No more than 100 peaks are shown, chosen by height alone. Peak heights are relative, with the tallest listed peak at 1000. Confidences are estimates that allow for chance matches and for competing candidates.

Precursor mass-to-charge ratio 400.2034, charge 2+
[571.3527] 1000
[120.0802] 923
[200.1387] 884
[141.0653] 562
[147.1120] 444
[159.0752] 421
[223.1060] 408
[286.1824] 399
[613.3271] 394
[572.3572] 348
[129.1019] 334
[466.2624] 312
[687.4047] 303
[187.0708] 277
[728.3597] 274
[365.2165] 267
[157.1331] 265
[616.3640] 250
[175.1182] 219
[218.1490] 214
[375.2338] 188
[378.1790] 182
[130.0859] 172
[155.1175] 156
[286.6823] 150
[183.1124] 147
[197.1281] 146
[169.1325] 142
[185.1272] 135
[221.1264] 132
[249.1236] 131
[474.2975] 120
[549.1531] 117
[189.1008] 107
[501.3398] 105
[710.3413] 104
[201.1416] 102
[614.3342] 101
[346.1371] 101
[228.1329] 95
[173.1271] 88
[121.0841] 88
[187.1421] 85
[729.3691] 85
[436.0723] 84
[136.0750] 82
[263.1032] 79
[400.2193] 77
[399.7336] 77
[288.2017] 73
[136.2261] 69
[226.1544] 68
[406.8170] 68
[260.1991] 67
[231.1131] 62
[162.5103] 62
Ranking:
#1 ADFTFAK [99%]
PTMs: none
Elemental formula: C38H54N8O11
Mass error: +1.3 ppm
Bonds covered: 6 of 6
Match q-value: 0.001
Taxon: Caenorhabditis elegans
Measured neutral mass: 798.392 Da
Stretches of unproven order: none
Peak labels: 120.0802: imm. F; 121.0841: imm. F iso1; 129.1019: y1-H2O; 130.0859: y1-NH3; 147.1120: y1; 159.0752: a2; 187.0708: b2; 200.1387: y2-H2O; 201.1416: y2-H2O iso1; 218.1490: y2; 365.2165: y3; 466.2624: y4; 613.3271: y5; 614.3342: y5 iso1; 710.3413: y6-H2O; 728.3597: y6; 729.3691: y6 iso1

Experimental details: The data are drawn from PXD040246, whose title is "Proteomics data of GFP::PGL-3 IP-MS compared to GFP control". The sample analysed here came from Caenorhabditis elegans. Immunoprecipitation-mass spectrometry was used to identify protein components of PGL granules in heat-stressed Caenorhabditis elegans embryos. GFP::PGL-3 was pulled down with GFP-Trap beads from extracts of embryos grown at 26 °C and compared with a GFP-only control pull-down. Sample details: material: embryos; treatment: heat stress (26 °C); extract: GFP-Trap immunoprecipitation. Cleavage enzyme: trypsin. Mass spectrometer: Orbitrap Exploris 480. Fragmentation method: HCD.